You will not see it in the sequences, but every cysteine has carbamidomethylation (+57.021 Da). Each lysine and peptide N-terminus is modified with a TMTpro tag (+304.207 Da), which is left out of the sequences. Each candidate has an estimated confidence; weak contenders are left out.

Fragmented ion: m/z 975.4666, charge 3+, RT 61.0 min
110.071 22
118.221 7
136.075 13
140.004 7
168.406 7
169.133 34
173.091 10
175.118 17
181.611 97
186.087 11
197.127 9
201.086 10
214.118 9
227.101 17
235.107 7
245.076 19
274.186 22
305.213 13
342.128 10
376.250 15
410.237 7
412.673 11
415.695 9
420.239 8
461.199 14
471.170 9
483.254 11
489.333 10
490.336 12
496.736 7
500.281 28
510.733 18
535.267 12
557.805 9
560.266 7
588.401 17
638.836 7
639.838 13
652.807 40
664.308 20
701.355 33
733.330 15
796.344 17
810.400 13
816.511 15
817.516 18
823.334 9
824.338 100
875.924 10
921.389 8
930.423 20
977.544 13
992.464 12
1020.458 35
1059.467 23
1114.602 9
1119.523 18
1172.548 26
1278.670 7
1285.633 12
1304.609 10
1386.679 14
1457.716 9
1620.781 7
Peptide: DDECPVVNAYATLIENDSNPEVR
ID confidence: 99%
Mods: only the fixed ones; Formula: C117[13C]7H195N31[15N]2O46S; Calculated monoisotopic mass: 2923.3830 Da; Mass error: -1.7 ppm; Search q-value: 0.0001; Protein's organism: Homo sapiens; Measured neutral mass: 2923.378 Da; Order not fixed by the main ion series: N8-A9, N16-D17, S18-N19, P20-E21
Fragment ions: y1 (175.118), y2 (274.186), y4 (500.281), y6 (701.355), y8 (930.423), y9 (1059.467), y10 (1172.548), y11 (1285.633), y12 (1386.679), y13 (1457.716), y14 (1620.781), b1 (420.239), b2 (535.267), b3 (664.308), b4 (824.338), b5 (921.389), b6 (1020.458), b7 (1119.523), b9 (1304.609), y4-NH3 (483.254), a4 (796.344), a6 (992.464), PV-CO internal (169.133), AT internal (173.091), NA internal (186.087), PV internal (197.127), VN internal (214.118), PE internal (227.101), AY internal (235.107), DE internal (245.076), PVVN internal (410.237), imm Y (136.075), whole tag (305.213)

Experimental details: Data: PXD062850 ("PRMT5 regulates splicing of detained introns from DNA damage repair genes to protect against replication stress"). The analysed material came from Homo sapiens. Sample conditions: material: Merkel cell carcinoma cells. The sample was digested using trypsin. Fragmentation by HCD; spectra measured on Orbitrap Eclipse.